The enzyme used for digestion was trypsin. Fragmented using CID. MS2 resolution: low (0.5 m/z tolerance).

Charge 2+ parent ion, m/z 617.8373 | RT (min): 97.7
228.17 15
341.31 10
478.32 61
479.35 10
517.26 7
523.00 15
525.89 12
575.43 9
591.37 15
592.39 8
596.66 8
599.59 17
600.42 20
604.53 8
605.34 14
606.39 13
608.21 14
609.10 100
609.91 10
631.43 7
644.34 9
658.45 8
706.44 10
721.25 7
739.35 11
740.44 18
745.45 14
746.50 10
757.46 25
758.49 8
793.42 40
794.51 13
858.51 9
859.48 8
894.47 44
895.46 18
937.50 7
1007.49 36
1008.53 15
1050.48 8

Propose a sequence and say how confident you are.
INLTSDIPFSK [0.99]

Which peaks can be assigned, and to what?
precursor-H2O++ (609.10), y4 (478.32), y8 (894.47), y7 (793.42), y9 (1007.49), b7 (757.46), b7-NH3 (740.44), y8 iso1 (895.46), b2 (228.17), y5 (591.37), y9 iso1 (1008.53), y7 iso1 (794.51), b7-H2O (739.35), b3 (341.31), y4 iso1 (479.35), y6 (706.44), b6 (644.34), b7 iso1 (758.49), y5 iso1 (592.39)

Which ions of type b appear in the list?
b2, b3, b6 and b7.

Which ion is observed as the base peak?
At m/z 609.10: precursor-H2O++, corresponding to the whole peptide after loss of water.

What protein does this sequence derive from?
Large ribosomal subunit protein eL22 (A0A8W8JVI9), residues 74 to 84; number of other genes with the same peptide: 2.